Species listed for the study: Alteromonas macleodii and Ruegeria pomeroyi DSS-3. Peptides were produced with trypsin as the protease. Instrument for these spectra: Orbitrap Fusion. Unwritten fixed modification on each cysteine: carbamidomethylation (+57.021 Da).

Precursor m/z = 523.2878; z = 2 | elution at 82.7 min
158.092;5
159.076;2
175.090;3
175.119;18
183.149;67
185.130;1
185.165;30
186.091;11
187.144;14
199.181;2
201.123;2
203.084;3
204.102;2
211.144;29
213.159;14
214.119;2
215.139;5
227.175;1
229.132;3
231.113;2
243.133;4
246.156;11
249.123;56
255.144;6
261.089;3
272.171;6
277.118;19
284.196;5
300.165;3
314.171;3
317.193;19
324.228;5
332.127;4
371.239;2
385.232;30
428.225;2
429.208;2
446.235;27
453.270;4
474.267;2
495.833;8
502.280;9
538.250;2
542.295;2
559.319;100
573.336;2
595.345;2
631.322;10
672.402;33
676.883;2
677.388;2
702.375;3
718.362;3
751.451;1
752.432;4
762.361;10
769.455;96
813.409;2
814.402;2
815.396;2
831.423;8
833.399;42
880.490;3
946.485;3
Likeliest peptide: FEPILEAAR (prob. 99%)
Calculated mass: 1044.5604 Da; Explained intensity: 71%; Bond coverage: 7 of 8; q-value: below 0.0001; Source protein: hydroxymethylglutaryl-CoA lyase (mvaB, Q5LPR1); Species: Ruegeria pomeroyi; Neutral mass: 1044.561 Da; Order not fixed by the main ion series: F1-E2
Fragment assignments: 175.119 is y1, 246.156 is y2, 317.193 is y3, 446.235 is y4, 559.319 is y5, 672.402 is y6, 769.455 is y7, 385.232 is y7^2+, 277.118 is b2, 158.092 is y1-17, 229.132 is y2-17, 300.165 is y3-17, 428.225 is y4-18, 429.208 is y4-17, 542.295 is y5-17, 751.451 is y7-18, 752.432 is y7-17, 880.490 is y8-18, 249.123 is a2, 183.149 is internal PI-28, 199.181 is internal IL-28, 211.144 is internal PI, 227.175 is internal IL, 243.133 is internal LE, 314.171 is internal LEA, 324.228 is internal PIL, 453.270 is internal EPIL, 595.345 is internal PILEAA
Another precursor seems to contribute: TLEEVLDAR, 2+, precursor 523.28. Ions: 215.139 is b2, 474.267 is y4, 573.336 is y5, 702.375 is y6, 831.423 is y7